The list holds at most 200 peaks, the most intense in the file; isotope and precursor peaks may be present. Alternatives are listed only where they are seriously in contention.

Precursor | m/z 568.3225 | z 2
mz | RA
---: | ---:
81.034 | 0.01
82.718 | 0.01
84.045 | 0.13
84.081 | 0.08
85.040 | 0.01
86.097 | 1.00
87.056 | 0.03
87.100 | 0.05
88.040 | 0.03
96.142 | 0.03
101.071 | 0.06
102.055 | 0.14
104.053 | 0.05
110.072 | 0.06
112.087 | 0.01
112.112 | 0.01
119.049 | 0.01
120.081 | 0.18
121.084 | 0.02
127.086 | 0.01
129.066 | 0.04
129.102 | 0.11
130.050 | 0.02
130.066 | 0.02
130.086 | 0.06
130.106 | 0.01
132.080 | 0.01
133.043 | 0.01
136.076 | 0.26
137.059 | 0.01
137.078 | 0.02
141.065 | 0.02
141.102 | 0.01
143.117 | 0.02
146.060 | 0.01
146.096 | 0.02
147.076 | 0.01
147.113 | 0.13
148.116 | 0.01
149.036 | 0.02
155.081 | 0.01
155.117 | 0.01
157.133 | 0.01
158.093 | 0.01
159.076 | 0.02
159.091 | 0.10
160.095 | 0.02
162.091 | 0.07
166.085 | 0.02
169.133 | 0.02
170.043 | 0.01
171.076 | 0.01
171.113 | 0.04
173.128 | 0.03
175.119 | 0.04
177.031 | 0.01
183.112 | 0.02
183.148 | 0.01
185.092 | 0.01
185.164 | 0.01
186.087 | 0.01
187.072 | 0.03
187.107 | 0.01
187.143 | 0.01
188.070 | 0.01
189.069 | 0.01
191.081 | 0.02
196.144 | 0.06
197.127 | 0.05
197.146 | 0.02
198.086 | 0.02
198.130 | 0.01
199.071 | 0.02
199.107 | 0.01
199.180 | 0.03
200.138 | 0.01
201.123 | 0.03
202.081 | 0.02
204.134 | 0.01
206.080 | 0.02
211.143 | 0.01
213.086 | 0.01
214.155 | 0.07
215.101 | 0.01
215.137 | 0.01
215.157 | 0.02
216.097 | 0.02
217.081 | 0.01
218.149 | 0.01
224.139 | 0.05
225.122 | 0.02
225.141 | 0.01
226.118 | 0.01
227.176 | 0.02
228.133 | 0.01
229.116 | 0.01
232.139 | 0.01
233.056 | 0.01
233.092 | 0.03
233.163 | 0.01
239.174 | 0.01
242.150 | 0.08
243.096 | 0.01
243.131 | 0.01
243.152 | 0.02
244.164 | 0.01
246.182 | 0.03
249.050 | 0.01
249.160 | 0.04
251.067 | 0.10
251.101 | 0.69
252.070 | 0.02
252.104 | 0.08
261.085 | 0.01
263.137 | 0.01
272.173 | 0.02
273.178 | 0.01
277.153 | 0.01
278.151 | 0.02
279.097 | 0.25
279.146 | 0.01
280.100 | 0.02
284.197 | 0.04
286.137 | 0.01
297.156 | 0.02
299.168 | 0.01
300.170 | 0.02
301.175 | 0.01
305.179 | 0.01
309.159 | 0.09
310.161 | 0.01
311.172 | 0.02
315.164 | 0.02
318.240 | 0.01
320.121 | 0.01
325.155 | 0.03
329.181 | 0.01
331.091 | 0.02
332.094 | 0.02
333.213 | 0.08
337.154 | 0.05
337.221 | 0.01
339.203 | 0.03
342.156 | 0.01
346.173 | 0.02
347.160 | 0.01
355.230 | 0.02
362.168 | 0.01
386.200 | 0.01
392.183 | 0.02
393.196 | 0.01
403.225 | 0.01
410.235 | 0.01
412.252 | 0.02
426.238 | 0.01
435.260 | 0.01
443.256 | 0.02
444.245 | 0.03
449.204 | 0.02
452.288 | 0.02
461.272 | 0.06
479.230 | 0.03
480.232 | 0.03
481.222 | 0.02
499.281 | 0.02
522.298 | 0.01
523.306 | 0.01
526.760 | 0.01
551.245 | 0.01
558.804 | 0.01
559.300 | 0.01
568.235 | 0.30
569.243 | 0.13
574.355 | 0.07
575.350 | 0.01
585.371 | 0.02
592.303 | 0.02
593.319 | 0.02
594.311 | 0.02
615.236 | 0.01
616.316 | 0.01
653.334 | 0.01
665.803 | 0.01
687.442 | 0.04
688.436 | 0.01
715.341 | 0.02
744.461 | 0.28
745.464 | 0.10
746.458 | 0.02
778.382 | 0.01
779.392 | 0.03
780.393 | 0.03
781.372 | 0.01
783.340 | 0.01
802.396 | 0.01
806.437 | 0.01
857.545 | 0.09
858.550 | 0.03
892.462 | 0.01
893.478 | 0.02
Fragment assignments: 147.113 is y1, 246.182 is y2, 333.213 is y3, 461.272 is y4, 574.355 is y5, 687.442 is y6, 744.461 is y7, 857.545 is y8, 279.097 is b2, 392.183 is b3, 449.204 is b4, 129.102 is y1-H2O, 130.086 is y1-NH3, 444.245 is y4-NH3, 261.085 is b2-H2O, 88.040 is a1, 251.101 is a2, 143.117 is internal IG-CO, 171.113 is internal IG, 187.107 is internal SV, 198.086 is internal QS-H2O, 199.180 is internal LI-CO, 214.155 is internal IQ-CO, 216.097 is internal QS, 227.176 is internal LI, 242.150 is internal IQ, 249.160 is internal YI-CO, 277.153 is internal YI, 284.197 is internal IGL, 297.156 is internal QSV-H2O, 311.172 is internal IQS-H2O, 315.164 is internal QSV, 329.181 is internal IQS, 412.252 is internal GLIQ, 84.045 is imm Q-NH3, 84.081 is imm K-NH3, 86.097 is imm L/I, 101.071 is imm Q, 136.076 is imm Y, 87.100 is imm L/I iso1, 137.078 is imm Y iso1, 148.116 is y1 iso1, 215.157 is internal IQ-CO iso1, 243.152 is internal IQ iso1, 252.104 is a2 iso1, 280.100 is b2 iso1, 745.464 is y7 iso1, 858.550 is y8 iso1
Proposed peptides:
  DYIGLIQSVK (prob. 99%)
PTMs: none | Bond coverage: 8 of 9 | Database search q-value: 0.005 | Measured neutral mass: 1134.630 Da

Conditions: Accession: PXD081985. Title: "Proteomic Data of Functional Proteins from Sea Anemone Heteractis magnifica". Proteins of the sea anemone Heteractis magnifica tentacle and column were profiled by integrating transcriptome and shotgun proteomics to catalogue venom and functional protein families. This deposit holds tissue proteome runs; the tissues were compared descriptively. Cleavage enzyme: trypsin. The spectra come from Q Exactive, and fragmentation was by HCD.